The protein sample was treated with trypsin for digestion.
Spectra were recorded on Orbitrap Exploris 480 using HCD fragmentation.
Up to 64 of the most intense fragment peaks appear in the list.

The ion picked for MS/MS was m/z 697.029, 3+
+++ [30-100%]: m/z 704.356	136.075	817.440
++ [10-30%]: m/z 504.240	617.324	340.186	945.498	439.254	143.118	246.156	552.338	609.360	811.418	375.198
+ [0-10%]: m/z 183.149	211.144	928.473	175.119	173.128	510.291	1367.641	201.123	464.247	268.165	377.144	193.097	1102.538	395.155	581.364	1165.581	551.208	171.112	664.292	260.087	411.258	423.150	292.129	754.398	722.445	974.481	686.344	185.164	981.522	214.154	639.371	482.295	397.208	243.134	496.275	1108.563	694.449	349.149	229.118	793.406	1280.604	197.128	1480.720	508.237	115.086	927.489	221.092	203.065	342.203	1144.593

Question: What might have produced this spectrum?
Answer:
1. GLPLEVISN[+0.9840]GYQISLEEAR | 98%

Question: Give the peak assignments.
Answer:
| m/z | ion |
|---|---|
| 704.356 | y(6) |
| 136.075 | immonium Y |
| 817.440 | y(7) |
| 504.240 | y(4) |
| 617.324 | y(5) |
| 340.186 | int PLE |
| 945.498 | y(8) |
| 439.254 | int PLEV |
| 143.118 | a(2) |
| 246.156 | y(2) |
| 552.338 | int PLEVI |
| 609.360 | b(6) |
| 375.198 | y(3) |
| 183.149 | int LP-28 |
| 211.144 | int LP |
| 928.473 | y(8)-17 |
| 175.119 | y(1) |
| 173.128 | int IS-28 |
| 510.291 | b(5) |
| 1367.641 | y(12) |
| 201.123 | int IS |
| 464.247 | y(8)-18^2+ |
| 268.165 | b(3) |
| 193.097 | int GY-28 |
| 581.364 | a(6) |
| 1165.581 | y(10) |
| 171.112 | b(2) |
| 260.087 | int SN[+0.9840]G |
| 423.150 | int SN[+0.9840]GY |
| 292.129 | int YQ |
| 722.445 | b(7) |
| 686.344 | y(6)-18 |
| 981.522 | b(10) |
| 639.371 | int PLEVIS |
| 482.295 | a(5) |
| 243.134 | int LE |
| 1108.563 | y(9) |
| 694.449 | a(7) |
| 349.149 | int GYQ |
| 229.118 | int EV |
| 1280.604 | y(11) |
| 1480.720 | y(13) |
| 927.489 | y(8)-18 |
| 221.092 | int GY |
| 203.065 | int SN[+0.9840] |
| 342.203 | int LEV |
| 1144.593 | b(11) |

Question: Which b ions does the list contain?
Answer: b2, b3, b5, b6, b7, b10 and b11.